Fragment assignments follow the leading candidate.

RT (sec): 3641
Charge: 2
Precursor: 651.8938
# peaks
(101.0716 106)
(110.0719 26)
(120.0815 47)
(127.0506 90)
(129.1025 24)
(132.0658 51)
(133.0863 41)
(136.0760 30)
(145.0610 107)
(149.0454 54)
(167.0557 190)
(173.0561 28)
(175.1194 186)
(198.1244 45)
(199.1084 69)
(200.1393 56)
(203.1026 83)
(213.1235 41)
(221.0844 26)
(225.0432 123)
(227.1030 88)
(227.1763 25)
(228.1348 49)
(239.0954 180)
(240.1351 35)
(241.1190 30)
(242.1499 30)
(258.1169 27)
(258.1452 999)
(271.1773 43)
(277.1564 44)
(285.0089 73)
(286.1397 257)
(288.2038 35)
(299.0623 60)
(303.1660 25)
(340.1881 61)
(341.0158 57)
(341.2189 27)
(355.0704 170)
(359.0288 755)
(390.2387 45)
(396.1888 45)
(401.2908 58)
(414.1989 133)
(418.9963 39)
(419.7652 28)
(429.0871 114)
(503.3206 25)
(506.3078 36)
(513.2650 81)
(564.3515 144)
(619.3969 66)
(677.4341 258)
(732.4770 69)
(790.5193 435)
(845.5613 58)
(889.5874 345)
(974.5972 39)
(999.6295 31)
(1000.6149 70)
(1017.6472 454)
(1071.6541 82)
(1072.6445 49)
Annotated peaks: 175.1194 -> y_1 +R | 288.2038 -> y_2 +I | 401.2908 -> y_3 +L | 564.3515 -> y_4 +Y | 677.4341 -> y_5 +L | 790.5193 -> y_6 +I | 889.5874 -> y_7 +V | 1017.6472 -> y_8 +Q | 173.0561 -> b_1 +[Carbamidomethyl]-D | 286.1397 -> b_2 +L | 414.1989 -> b_3 +Q | 513.2650 -> b_4 +V | 271.1773 -> y_2-NH3 | 1000.6149 -> y_8-NH3 | 396.1888 -> b_3-H2O | 145.0610 -> a_1 | 258.1452 -> a_2 | 200.1393 -> internal QV-CO | 227.1763 -> internal IL | 228.1348 -> internal QV | 242.1499 -> internal LQ | 277.1564 -> internal LY | 341.2189 -> internal LQV | 390.2387 -> internal ILY | 503.3206 -> internal ILYL | 101.0716 -> imm(Q) | 136.0760 -> imm(Y)
Putative peptide: [Carbamidomethyl]-DLQVILYLIR
How sure: 70%
Runners-up: D[Carbamidomethyl]LQVILYLIR, probability 15%
Neutral mass: 1301.773 Da

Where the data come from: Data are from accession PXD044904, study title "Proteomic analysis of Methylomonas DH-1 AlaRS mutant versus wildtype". Organism: Methylomonas sp. Sample details: strain: DH-1; material: cells; medium: nitrate mineral salts medium with 20% methane. Protease: trypsin. How were the spectra acquired? On Q Exactive Plus, using HCD.